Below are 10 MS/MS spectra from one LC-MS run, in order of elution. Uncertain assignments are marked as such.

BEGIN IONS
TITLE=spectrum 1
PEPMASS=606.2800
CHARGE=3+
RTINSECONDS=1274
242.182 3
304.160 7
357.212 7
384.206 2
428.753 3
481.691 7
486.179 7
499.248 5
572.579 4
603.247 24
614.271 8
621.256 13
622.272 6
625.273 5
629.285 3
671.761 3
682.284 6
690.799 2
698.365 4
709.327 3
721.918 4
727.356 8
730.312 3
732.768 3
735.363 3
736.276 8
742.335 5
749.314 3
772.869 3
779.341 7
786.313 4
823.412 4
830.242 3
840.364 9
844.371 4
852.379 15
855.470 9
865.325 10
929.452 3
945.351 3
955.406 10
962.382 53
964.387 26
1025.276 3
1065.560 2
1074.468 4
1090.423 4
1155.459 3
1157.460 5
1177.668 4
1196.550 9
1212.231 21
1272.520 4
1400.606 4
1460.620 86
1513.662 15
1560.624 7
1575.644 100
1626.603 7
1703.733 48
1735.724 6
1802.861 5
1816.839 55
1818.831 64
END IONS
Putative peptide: IKDPDASKPEDW(+15.99)DER
Reliability: medium
Precursor neutral mass: 1815.818 Da
Interpreted peaks: y2 at 304.160 | y4 at 621.256 | y5 at 736.276 | y6 at 865.325 | y7 at 962.382 | y7^2 at 481.691 | y11^2 at 682.284 | y12 at 1460.620 | y13 at 1575.644 | y14 at 1703.733 | y14^2 at 852.379 | b2 at 242.182 | b3 at 357.212 | b7 at 727.356 | b11 at 1196.550 | b13 at 1513.662 | y4-H2O at 603.247 | y7-NH3 at 945.351 | internal PDASK at 499.248

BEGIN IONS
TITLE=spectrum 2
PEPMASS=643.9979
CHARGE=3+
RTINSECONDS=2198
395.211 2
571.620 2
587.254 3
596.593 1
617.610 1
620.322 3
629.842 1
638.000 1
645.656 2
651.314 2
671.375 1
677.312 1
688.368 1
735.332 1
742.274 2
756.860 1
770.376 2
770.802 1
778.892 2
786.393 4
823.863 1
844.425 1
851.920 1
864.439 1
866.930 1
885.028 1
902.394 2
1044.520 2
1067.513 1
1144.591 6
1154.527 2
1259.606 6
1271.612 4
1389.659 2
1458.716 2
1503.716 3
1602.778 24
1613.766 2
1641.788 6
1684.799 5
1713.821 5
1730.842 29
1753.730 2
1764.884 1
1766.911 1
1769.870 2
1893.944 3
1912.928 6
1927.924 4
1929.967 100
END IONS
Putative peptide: AKQTLEN(+0.98)ERGELANEVK
Reliability: low
Precursor neutral mass: 1928.972 Da
Interpreted peaks: y10 at 1144.591 | y11 at 1259.606 | y14 at 1602.778 | y15 at 1730.842 | b6 at 671.375 | b7 at 786.393 | b15 at 1684.799 | y15-NH3 at 1713.821 | precursor-H2O^3 at 638.000 | precursor at 1929.967

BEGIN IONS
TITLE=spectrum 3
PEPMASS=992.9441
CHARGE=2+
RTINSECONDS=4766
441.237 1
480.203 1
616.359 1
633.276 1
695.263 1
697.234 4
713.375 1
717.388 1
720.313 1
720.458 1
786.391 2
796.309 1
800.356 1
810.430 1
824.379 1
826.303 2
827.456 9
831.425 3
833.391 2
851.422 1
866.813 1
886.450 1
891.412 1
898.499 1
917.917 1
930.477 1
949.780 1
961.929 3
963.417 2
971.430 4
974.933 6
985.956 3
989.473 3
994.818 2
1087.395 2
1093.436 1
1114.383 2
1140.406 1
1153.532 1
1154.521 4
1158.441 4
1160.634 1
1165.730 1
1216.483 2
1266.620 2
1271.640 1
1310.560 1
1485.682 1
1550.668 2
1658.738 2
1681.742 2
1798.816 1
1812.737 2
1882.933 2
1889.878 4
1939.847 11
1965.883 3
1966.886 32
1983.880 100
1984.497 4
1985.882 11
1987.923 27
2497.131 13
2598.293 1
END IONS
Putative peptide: DATNVGDEGGFAPNILENK + an aluminium ion in place of three protons (+23.958 Da) (site open)
Reliability: low
Precursor neutral mass: 1983.874 Da
Interpreted peaks: y5 at 616.359 | y7 at 827.456 | y8 at 898.499 | y17 at 1798.816 | b7 at 697.234 | b11 at 1087.395 | b12 at 1158.441 | y6-NH3 at 713.375 | y7-NH3 at 810.430 | y12-NH3 at 1271.640 | y17-NH3^2 at 891.412 | b12-H2O at 1140.406

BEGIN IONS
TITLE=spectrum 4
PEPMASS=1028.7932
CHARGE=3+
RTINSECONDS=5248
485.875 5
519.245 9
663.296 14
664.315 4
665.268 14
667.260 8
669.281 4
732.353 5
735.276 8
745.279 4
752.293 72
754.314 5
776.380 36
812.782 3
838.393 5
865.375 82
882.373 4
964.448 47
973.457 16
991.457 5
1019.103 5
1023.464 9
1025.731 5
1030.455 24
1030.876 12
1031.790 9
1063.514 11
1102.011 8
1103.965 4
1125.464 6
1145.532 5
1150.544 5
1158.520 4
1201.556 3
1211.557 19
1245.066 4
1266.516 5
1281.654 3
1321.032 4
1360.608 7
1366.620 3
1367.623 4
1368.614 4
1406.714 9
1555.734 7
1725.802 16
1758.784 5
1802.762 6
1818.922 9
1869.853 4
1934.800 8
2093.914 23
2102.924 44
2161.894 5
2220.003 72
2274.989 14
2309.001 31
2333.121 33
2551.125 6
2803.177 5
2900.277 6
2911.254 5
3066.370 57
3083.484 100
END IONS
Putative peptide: TLYEMELSQMQS(-18.01)HASDTSVVLSM(+15.99)DNNR
Reliability: very low
Lower-ranked matches: T(-18.01)LYEMELSQMQSHASDTSVVLSM(+15.99)DNNR, very low; TLYEMELS(-18.01)QMQSHASDTSVVLSM(+15.99)DNNR, very low; TLYEMELSQMQSHAS(-18.01)DTSVVLSM(+15.99)DNNR, very low
Precursor neutral mass: 3083.358 Da
Interpreted peaks, taking the likeliest candidate: y5 at 665.268 | y6 at 752.293 | y7 at 865.375 | y8 at 964.448 | y9 at 1063.514 | y10 at 1150.544 | y12 at 1366.620 | b17 at 1934.800 | b20 at 2220.003 | y6-NH3 at 735.276 | b19-H2O at 2102.924 | b21-NH3^2 at 1158.520 | b22-H2O^2 at 1201.556 | y12 M+1 at 1367.623

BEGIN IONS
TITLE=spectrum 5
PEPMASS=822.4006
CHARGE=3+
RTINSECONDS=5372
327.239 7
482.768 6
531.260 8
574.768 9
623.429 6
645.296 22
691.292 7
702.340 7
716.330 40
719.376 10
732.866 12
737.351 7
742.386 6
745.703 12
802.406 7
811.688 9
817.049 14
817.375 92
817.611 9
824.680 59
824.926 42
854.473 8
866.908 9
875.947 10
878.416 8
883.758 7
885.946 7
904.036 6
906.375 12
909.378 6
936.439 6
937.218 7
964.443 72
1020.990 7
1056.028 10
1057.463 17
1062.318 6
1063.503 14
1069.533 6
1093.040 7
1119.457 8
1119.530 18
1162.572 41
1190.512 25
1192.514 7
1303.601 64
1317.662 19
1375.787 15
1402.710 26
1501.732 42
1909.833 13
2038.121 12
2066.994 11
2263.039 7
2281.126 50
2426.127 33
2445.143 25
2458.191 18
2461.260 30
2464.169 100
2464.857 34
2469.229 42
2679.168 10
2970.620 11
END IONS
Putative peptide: ALGISPFHEHAE(+14.02)VVFTANDSGPR
Reliability: very low
Lower-ranked matches: ALGISPFHE(+14.02)HAEVVFTANDSGPR, very low
Precursor neutral mass: 2464.180 Da
Interpreted peaks, taking the likeliest candidate: y5 at 531.260 | y6 at 645.296 | y7 at 716.330 | y8 at 817.375 | y9 at 964.443 | y10 at 1063.503 | y11 at 1162.572 | y21 at 2281.126 | b13 at 1402.710 | b15^2 at 824.926 | b14-H2O^2 at 742.386

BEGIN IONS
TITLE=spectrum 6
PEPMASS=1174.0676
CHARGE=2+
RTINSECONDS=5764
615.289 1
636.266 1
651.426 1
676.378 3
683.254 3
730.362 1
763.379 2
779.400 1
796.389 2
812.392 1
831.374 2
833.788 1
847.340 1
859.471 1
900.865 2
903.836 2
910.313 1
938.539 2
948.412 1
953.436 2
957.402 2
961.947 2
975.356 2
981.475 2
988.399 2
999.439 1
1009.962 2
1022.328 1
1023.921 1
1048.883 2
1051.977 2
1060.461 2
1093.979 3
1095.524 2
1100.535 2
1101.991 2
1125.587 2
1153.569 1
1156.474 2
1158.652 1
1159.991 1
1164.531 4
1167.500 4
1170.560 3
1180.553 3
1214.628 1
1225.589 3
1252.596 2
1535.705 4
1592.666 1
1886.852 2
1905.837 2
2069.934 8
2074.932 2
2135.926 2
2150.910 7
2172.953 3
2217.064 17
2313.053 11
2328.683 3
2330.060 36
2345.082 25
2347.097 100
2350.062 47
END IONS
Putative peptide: HTGPGILSM(+15.99)ANAGPNTNGSQFFI
Reliability: very low
Lower-ranked matches: HTGP(+15.99)GILSMANAGPNTNGSQFFI, very low
Precursor neutral mass: 2346.121 Da
Interpreted peaks, taking the likeliest candidate: y7 at 812.392 | y12 at 1252.596 | b7 at 676.378 | b10 at 981.475 | b11 at 1095.524 | y11-NH3 at 1164.531 | precursor at 2347.097

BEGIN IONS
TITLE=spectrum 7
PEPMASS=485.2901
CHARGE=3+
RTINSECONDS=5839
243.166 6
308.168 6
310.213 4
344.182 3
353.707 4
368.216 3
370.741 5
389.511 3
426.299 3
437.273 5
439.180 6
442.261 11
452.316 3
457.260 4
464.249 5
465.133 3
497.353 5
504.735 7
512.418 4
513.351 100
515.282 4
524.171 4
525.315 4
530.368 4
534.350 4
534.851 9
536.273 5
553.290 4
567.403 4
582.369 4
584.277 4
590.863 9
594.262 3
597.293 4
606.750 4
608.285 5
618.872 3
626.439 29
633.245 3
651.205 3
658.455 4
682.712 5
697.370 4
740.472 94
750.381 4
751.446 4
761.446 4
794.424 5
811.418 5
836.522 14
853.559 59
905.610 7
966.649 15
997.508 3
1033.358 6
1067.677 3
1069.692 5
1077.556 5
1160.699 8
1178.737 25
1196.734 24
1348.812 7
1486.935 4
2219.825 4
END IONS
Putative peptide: SGLETLLNIPIKR
Reliability: high
Precursor neutral mass: 1452.848 Da
Interpreted peaks: y4 at 513.351 | y5 at 626.439 | y6 at 740.472 | y6^2 at 370.741 | y7 at 853.559 | y8 at 966.649 | y9 at 1067.677 | y9^2 at 534.350 | y10 at 1196.734 | y7-NH3 at 836.522 | y10-H2O at 1178.737 | y12-H2O at 1348.812 | b8-NH3 at 811.418 | internal LET at 344.182

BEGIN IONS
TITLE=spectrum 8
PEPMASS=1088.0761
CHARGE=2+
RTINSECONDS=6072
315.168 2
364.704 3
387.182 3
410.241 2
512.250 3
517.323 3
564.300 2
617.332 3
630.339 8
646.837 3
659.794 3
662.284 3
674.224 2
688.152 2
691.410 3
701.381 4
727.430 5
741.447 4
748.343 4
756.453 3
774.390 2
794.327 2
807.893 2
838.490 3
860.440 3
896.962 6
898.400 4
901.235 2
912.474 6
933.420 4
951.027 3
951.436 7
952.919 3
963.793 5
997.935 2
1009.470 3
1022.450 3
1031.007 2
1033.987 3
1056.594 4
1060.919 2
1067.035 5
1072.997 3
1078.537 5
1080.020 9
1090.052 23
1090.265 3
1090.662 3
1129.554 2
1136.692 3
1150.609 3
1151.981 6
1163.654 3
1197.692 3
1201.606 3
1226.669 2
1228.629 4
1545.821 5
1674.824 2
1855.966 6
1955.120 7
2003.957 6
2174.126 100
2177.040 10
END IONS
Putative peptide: VETGVLKP(+15.99)GMVVTFAPVNVTT
Reliability: low
Lower-ranked matches: VETGVLKPGM(+15.99)VVTFAPVNVTT, very low
Precursor neutral mass: 2174.138 Da
Interpreted peaks, taking the likeliest candidate: y6 at 630.339 | y7 at 701.381 | b4 at 387.182 | b7 at 727.430 | b11^2 at 564.300 | b12 at 1226.669 | b15 at 1545.821 | b18 at 1855.966

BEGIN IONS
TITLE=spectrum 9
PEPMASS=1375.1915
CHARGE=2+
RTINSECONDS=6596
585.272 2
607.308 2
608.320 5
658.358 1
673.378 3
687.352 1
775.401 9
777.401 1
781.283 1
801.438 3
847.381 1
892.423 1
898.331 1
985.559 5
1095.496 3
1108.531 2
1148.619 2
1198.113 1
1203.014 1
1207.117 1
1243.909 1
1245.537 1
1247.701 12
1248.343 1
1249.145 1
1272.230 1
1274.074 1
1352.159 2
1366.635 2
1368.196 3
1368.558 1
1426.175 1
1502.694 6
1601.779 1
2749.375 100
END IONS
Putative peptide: KGSITSVQAIYVPADDLTDPAPATTFA
Reliability: fairly high
Precursor neutral mass: 2748.368 Da
Interpreted peaks: y6 at 607.308 | y8 at 775.401 | y15 at 1502.694 | y16 at 1601.779 | b7 at 673.378 | b8 at 801.438 | b10 at 985.559 | b11 at 1148.619 | b12 at 1247.701 | b24-NH3^2 at 1198.113 | precursor at 2749.375

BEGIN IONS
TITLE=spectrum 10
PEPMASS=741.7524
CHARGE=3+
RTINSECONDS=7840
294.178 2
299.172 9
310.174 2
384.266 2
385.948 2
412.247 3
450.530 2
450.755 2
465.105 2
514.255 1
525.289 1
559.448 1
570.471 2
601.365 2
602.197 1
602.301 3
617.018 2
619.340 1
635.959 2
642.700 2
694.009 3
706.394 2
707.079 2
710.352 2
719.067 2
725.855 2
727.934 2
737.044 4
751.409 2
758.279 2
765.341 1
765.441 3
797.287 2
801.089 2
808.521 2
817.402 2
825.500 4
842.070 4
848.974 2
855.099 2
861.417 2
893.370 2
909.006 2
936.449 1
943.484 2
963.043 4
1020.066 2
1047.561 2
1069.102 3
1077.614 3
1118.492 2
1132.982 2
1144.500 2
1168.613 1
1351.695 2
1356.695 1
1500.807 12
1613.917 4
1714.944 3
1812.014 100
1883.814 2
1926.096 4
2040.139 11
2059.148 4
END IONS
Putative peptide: ALNLPTLPEVKFPEVDVLTK
Reliability: fairly high
Precursor neutral mass: 2222.235 Da
Interpreted peaks: y8^2 at 450.755 | y9 at 1047.561 | y13 at 1500.807 | y14 at 1613.917 | y15 at 1714.944 | y16 at 1812.014 | y17^2 at 963.043 | y18^2 at 1020.066 | b3 at 299.172 | b4 at 412.247 | y15-H2O^2 at 848.974 | b7-NH3 at 706.394 | b19-H2O at 2059.148

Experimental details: The sample under study is from Homo sapiens. Protein cleavage by trypsin. The instrument was timsTOF Pro 2.